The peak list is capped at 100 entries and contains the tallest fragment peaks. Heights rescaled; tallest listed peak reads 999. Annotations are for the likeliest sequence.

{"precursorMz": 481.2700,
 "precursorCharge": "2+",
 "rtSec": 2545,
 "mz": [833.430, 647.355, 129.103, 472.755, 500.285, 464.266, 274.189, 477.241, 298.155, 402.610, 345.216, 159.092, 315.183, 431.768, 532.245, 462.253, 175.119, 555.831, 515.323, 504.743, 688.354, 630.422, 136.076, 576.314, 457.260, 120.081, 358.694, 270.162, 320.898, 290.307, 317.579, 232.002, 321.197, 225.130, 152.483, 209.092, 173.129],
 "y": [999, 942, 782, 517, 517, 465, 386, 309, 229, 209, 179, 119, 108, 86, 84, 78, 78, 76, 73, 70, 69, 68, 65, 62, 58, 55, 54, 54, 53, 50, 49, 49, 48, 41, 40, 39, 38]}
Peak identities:
ion	m/z
imm F	120.081
imm W	159.092
y1	175.119
y2	274.189
b2-NH3	298.155
b2	315.183
b3	462.253
prec-NH3 2+	472.755
y4	500.285
y5	647.355
b5	688.354
y6	833.430
First choice: KWFPEVR
Posterior probability: 0.90
Also possible: none
Modifications: none | Chemical formula: C47H68N12O10 | Calculated monoisotopic mass: 960.5181 Da | Backbone bonds with an ion: 5 of 6 | From protein: Ras-related C3 botulinum toxin substrate 2 (RAC2, P15153) | Observed mass: 960.525 Da

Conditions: Sample from Homo sapiens. For these spectra the fragmentation method was HCD.